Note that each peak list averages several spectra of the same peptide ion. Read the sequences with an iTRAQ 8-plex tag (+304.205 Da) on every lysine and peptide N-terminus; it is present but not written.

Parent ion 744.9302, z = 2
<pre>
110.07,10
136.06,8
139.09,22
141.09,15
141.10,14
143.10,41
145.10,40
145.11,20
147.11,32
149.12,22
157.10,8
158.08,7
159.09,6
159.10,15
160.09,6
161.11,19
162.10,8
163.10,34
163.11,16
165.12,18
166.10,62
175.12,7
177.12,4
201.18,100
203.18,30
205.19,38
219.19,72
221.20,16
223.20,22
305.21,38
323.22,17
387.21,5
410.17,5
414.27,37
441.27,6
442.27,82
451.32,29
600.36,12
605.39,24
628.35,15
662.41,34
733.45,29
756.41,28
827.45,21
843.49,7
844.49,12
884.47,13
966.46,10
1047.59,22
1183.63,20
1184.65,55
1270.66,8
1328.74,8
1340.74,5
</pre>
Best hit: HWQAGPGK
Reliability: 99%
Modified residues: only the fixed ones | Molecular formula: C54[13C]14H105N19[15N]2O16 | Calculated mass: 1487.8459 Da | Explained intensity: 33% | Cleavages seen: 6 of 7 | Protein match: Aldehyde reductase YahK (yahK, P75691) | Stretches of unproven order: P6-G7
Fragment ions:
- immonium H, 110.07
- immonium W, 159.09
- intact tag, 305.21
- a_1, 414.27
- b_1, 442.27
- y_1, 451.32
- a_2, 600.36
- y_3, 605.39
- b_2, 628.35
- y_4, 662.41
- y_5, 733.45
- b_3, 756.41
- b_4, 827.45
- y_6-17, 844.49
- b_5, 884.47
- y_7, 1047.59

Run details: organism=Escherichia coli. Acquired with HCD fragmentation.